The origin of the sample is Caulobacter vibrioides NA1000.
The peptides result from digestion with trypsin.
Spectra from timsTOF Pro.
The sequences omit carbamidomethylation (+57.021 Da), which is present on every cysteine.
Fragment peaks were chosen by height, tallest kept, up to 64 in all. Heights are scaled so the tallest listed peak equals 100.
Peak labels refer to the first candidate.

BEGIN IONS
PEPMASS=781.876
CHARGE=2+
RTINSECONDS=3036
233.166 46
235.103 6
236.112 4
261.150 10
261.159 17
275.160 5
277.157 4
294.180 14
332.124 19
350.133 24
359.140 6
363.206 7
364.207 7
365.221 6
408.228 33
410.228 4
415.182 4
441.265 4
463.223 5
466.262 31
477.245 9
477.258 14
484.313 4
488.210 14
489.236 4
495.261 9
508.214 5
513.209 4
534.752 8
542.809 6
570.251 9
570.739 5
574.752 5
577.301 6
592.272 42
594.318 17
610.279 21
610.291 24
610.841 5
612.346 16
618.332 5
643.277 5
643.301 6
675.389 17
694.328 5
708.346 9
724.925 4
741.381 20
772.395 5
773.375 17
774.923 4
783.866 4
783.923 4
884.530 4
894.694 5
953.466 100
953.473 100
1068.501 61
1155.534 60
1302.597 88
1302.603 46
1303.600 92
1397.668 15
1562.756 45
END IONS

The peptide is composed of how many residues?
It contains 13 residues.

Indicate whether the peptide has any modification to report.
None.

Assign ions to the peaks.
mz,ion
233.166,a2
261.159,b2
277.157,y2-NH3
294.180,y2
332.124,int(FSD-H2O)
350.133,int(FSD)
365.221,y3
408.228,b3
466.262,y4
477.245,y8 2+
495.261,b4
534.752,y9 2+
577.301,y5-NH3
592.272,b5-H2O
594.318,y5
610.291,b5
708.346,y12 2+
773.375,precursor-NH3 2+
953.473,y8
1068.501,y9
1155.534,y10
1302.603,y11
1397.668,y12-H2O
1562.756,precursor

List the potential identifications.
  FLFSDPDFQTAFK	0.99

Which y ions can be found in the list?
y2, y3, y4, y5, y8, y9, y10, y11 and y12.